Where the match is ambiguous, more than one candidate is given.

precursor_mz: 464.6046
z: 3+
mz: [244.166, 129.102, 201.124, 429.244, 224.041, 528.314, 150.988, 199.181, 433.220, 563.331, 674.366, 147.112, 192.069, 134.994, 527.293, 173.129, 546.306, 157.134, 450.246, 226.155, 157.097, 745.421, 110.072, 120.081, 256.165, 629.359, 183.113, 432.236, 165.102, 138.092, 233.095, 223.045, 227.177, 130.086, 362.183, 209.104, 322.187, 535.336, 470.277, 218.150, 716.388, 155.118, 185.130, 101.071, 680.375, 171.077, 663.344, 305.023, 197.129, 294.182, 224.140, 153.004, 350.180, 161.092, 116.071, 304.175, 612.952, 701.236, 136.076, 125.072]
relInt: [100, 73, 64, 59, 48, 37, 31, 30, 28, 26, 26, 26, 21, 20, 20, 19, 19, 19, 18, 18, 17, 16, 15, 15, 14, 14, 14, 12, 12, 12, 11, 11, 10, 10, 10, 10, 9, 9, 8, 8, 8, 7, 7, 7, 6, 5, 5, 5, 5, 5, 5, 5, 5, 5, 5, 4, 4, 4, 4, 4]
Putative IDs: {"QLHALLSTVGQPK": "99%"}
Modified residues: none
Elemental formula: C62H106N18O18
Monoisotopic mass: 1390.7932 Da
Matched intensity: 48%
Bond coverage: 8 of 12
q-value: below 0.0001
Measured neutral mass: 1390.792 Da
Stretches of unproven order: Q1-A4, G10-Q11
Ion assignments:
| m/z | ion |
|---|---|
| 101.071 | a1 |
| 110.072 | imm(H) |
| 129.102 | y1-H2O |
| 130.086 | y1-NH3 |
| 147.112 | y1 |
| 224.140 | b2-H2O |
| 226.155 | y2-H2O |
| 244.166 | y2 |
| 322.187 | LHA internal |
| 362.183 | b3-NH3 |
| 429.244 | y4 |
| 432.236 | b4-H2O |
| 433.220 | b4-NH3 |
| 450.246 | b4 |
| 528.314 | y5 |
| 535.336 | a5 |
| 546.306 | b5-NH3 |
| 563.331 | b5 |
| 629.359 | y6 |
| 716.388 | y7 |

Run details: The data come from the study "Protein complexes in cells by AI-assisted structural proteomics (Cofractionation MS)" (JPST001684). The analysed material came from Bacillus subtilis subsp. subtilis str. 168. The sample: strain: 168. The peptides come from proteins digested with trypsin. Which instrument? Q Exactive.